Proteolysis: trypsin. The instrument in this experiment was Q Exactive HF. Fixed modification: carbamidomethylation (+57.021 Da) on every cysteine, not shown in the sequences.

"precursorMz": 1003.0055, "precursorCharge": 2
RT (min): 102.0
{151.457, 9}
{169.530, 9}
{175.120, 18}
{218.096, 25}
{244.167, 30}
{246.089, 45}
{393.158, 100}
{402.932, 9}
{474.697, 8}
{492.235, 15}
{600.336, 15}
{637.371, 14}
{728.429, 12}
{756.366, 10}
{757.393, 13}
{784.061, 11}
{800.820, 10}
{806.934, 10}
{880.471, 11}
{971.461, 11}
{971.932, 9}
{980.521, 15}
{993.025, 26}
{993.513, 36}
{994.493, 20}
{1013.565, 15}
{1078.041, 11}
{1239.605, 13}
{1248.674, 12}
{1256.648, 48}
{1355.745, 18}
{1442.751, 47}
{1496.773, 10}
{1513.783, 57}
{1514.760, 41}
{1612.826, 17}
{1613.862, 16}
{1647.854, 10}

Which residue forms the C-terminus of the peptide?
Lysine [K].

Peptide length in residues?
18 residues long.

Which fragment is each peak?
y2 +PK 244.167; y5 +LEN 600.336; y6 +K 728.429; y9 +GLD 1013.565; y11 +NE 1256.648; y13 +SV 1442.751; y14 +A 1513.783; y14 2+ 757.393; y15 +V 1612.826; y15 2+ 806.934; y16 2+ +F 880.471; b2 +NM 246.089; b3 +F 393.158; b4 +V 492.235; y11-NH3 1239.605; y14-NH3 1496.773; a2 218.096; parent-NH3 2+ 994.493

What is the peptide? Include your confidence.
NMFVASVNEGLDKLENPK, probability 0.99

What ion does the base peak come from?
The identity of the m/z 393.158 peak is b3: the first 3 residues (NMF), charge 1+.

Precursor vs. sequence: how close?
Since the calculated m/z is 1003.0066, the error works out to -1.1 ppm.

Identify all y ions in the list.
y2, y5, y6, y9, y11, y13, y14, y15 and y16.

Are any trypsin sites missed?
n = 1; after K13.